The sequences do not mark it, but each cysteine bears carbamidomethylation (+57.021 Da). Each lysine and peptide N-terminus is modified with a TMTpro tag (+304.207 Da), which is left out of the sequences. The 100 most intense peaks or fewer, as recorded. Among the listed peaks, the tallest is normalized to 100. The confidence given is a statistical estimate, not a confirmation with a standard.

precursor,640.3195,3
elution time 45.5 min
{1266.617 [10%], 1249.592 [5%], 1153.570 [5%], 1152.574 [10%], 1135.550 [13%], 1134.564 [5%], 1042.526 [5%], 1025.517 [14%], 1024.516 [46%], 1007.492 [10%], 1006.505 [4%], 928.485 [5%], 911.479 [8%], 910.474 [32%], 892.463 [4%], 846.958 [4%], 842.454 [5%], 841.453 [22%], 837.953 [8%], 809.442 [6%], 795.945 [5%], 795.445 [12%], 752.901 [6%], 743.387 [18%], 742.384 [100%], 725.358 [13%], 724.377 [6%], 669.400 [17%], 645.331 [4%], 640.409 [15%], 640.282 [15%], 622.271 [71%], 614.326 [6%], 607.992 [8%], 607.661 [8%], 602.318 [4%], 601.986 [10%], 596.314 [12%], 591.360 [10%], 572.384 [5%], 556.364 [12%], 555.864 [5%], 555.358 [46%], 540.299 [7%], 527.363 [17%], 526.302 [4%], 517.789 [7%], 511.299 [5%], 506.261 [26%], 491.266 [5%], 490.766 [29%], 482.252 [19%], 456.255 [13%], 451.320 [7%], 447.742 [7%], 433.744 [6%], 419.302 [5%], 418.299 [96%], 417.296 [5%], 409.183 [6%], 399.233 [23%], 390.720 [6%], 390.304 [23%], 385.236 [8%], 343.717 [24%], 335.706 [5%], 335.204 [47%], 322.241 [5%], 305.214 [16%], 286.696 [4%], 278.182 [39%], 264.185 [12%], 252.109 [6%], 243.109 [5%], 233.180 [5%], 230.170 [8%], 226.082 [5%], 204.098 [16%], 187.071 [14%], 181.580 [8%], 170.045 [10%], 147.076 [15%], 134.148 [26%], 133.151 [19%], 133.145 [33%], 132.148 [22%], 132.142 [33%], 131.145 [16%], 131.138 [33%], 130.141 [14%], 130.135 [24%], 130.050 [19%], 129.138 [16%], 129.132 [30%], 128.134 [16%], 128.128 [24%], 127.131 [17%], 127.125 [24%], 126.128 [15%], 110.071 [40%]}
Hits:
1. LHNQNS(+79.97)VPRDGLGQ	99%
Chemical formula: C71[13C]7H129N24[15N]2O28P
Monoisotopic mass: 1917.9383 Da
Precursor mass error: -0.8 ppm
Protein's organism: Mus musculus
Neutral mass: 1917.937 Da
Identified fragments:
| m/z | ion |
|---|---|
| 110.07 | imm H |
| 126.13 | reporter |
| 127.13 | reporter |
| 127.13 | reporter |
| 128.13 | reporter |
| 128.13 | reporter |
| 129.13 | reporter |
| 129.14 | reporter |
| 130.14 | reporter |
| 130.14 | reporter |
| 131.14 | reporter |
| 131.15 | reporter |
| 132.14 | reporter |
| 132.15 | reporter |
| 133.15 | reporter |
| 133.15 | reporter |
| 134.15 | reporter |
| 147.08 | y1 |
| 187.07 | y2-NH3 |
| 204.10 | y2 |
| 243.11 | int NQ |
| 252.11 | int HN |
| 278.18 | b2 2+ |
| 305.21 | tag ion |
| 335.20 | b3 2+ |
| 335.71 | b3 2+ M+1 |
| 390.30 | a1 |
| 390.72 | b4-NH3 2+ |
| 399.23 | b4 2+ |
| 418.30 | b1 |
| 419.30 | b1 M+1 |
| 447.74 | b5-NH3 2+ |
| 456.26 | b5 2+ |
| 490.77 | b6-H3PO4 2+ |
| 491.27 | b6-H3PO4 2+ M+1 |
| 527.36 | a2 |
| 540.30 | b7-H3PO4 2+ |
| 555.36 | b2 |
| 556.36 | b2 M+1 |
| 596.31 | int PRDGLG |
| 607.66 | p-H3PO4 3+ |
| 607.99 | p-H3PO4 3+ M+1 |
| 645.33 | y6 |
| 669.40 | b3 |
| 724.38 | y7-H2O |
| 725.36 | y7-NH3 |
| 742.38 | y7 |
| 743.39 | y7 M+1 |
| 752.90 | b11-H3PO4 2+ |
| 809.44 | b12-H3PO4 2+ |
| 837.95 | b13-H3PO4 2+ |
| 841.45 | y8 |
| 842.45 | y8 M+1 |
| 910.47 | y9-H3PO4 |
| 911.48 | y9-H3PO4 M+1 |
| 1024.52 | y10-H3PO4 |
| 1025.52 | y10-H3PO4 M+1 |
| 1152.57 | y11-H3PO4 |
| 1153.57 | y11-H3PO4 M+1 |
| 1266.62 | y12-H3PO4 |

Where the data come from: Sample from Mus musculus. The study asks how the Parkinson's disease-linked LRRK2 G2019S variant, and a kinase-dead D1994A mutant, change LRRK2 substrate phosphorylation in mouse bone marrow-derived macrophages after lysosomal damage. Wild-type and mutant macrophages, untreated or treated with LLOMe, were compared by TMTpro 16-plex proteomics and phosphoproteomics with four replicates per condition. Recorded for this sample: material: bone marrow-derived macrophages. The sample was digested using trypsin. The mass spectrometer used was Orbitrap Eclipse, with HCD as the fragmentation method.